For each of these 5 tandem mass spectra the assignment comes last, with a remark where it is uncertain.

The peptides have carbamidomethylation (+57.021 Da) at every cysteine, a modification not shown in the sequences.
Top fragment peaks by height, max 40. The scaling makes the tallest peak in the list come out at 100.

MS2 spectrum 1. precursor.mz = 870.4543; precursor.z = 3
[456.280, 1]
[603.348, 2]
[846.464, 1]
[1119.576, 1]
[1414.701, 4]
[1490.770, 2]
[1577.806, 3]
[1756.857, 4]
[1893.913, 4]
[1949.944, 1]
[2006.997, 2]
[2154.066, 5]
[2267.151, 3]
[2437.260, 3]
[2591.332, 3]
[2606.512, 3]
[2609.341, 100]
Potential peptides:
#1 TAAVIFLHGLGDTGHSWADALSTIR (high, 90%)
Precursor error: +0.5 ppm
Peaks accounted for: {"precursor": 2609.341, "y(20)": 2154.066, "y(18)": 1893.913, "y(17)": 1756.857, "y(13)": 1414.701, "y(21)": 2267.151, "y(23)": 2437.260, "b(16)": 1577.806, "b(15)": 1490.770, "y(19)": 2006.997, "b(6)": 603.348, "y(8)": 846.464, "b(19)": 1949.944, "b(5)": 456.280, "y(10)": 1119.576}

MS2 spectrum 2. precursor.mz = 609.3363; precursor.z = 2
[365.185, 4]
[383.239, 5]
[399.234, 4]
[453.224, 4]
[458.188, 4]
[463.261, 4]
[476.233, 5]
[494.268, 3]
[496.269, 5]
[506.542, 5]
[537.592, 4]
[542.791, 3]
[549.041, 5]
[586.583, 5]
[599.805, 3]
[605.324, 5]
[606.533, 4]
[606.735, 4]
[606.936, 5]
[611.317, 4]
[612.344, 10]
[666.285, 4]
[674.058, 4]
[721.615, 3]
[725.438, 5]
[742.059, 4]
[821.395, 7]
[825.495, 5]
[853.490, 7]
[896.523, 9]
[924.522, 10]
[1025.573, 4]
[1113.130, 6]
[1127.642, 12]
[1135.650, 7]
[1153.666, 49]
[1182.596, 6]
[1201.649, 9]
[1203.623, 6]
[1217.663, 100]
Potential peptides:
#1 RLEVNLQAM[Oxidation]K (moderate, 75%)
#2 other (very low, 25%)
Peaks accounted for: {"precursor": 1217.663, "b(8)": 924.522, "b(5)": 612.344, "b(7)": 853.490, "b(6)": 725.438, "a(7)": 825.495, "y(3)": 365.185, "b(3)": 399.234}

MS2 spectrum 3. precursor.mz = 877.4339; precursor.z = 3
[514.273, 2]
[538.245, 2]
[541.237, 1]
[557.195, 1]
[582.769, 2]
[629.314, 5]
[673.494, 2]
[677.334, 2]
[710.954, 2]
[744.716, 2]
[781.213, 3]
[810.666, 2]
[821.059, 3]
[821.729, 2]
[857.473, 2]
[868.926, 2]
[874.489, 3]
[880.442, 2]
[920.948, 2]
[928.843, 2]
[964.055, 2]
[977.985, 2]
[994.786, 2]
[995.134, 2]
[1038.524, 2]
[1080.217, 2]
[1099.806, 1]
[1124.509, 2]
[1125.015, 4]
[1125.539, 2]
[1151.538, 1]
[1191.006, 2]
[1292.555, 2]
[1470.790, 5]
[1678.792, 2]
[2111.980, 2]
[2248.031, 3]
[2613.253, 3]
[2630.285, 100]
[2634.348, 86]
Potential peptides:
#1 AVLVHEGQASAGHYWAYIYNQPR (low, 60%)
#2 other (low, 40%)
Peaks accounted for: {"precursor": 2630.285, "b(13)²⁺": 629.314, "y(19)²⁺ isotope": 1125.015, "y(19)": 2248.031, "y(5)": 677.334, "y(19)²⁺": 1124.509, "b(17)²⁺": 920.948, "y(4)": 514.273}

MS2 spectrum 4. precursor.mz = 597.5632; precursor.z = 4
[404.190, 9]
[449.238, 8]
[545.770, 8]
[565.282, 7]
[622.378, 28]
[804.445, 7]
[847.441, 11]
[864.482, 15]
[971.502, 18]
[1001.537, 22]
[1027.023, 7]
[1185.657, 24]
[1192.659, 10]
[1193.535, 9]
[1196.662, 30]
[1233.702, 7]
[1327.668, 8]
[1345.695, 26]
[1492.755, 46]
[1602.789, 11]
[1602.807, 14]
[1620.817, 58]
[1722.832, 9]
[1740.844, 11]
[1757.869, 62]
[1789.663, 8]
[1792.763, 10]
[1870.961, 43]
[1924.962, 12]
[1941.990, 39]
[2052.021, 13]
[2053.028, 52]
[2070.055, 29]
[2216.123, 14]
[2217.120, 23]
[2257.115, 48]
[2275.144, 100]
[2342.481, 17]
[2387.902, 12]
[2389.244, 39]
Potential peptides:
#1 IGFQALHQFCALHNQPPRPR (very high, 99%)
Precursor error: +0.3 ppm
Peaks accounted for: {"y(14)": 1757.869, "y(13)": 1620.817, "y(17)-NH3": 2053.028, "y(19)-NH3": 2257.115, "y(12)": 1492.755, "y(15)": 1870.961, "y(16)": 1941.990, "y(17)": 2070.055, "y(5)": 622.378, "y(11)": 1345.695, "y(10)": 1185.657, "y(18)": 2217.120, "y(8)": 1001.537, "y(16)²⁺": 971.502, "y(7)": 864.482, "y(16)-NH3": 1924.962, "y(14)-NH3": 1740.844, "int GFQA": 404.190, "y(11)³⁺": 449.238, "y(17)-NH3²⁺": 1027.023}

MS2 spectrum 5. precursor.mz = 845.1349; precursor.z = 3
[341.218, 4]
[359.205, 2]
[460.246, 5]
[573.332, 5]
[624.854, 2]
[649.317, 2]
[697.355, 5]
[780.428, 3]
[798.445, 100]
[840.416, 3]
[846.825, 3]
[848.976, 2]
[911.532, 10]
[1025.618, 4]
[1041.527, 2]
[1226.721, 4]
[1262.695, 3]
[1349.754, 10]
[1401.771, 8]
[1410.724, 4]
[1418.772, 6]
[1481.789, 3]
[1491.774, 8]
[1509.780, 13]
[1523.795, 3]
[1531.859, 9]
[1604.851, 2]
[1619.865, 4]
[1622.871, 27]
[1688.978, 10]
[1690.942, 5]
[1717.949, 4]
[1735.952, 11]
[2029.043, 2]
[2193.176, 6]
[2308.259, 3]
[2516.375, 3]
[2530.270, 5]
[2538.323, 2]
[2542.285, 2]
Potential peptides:
#1 GGLLVNFHPSILTCLLPQLTSPR (high, 90%)
Precursor error: -2.3 ppm
Peaks accounted for: {"y(7)": 798.445, "b(15)": 1622.871, "b(14)": 1509.780, "b(16)": 1735.952, "b(13)": 1349.754, "y(8)": 911.532, "b(14)-H2O": 1491.774, "y(19)": 2193.176, "y(5)": 573.332, "y(4)": 460.246, "b(4)": 341.218, "b(16)-H2O": 1717.949, "a(14)": 1481.789, "y(7)-H2O": 780.428, "y(3)": 359.205, "b(12)²⁺": 624.854, "b(15)-H2O": 1604.851}

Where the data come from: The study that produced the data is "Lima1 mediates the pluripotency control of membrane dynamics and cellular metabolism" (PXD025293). The material is from Mus musculus. The protein sample was treated with trypsin for digestion. Acquired on timsTOF Pro. Charge deconvolution was applied to those fragments whose charge was readable.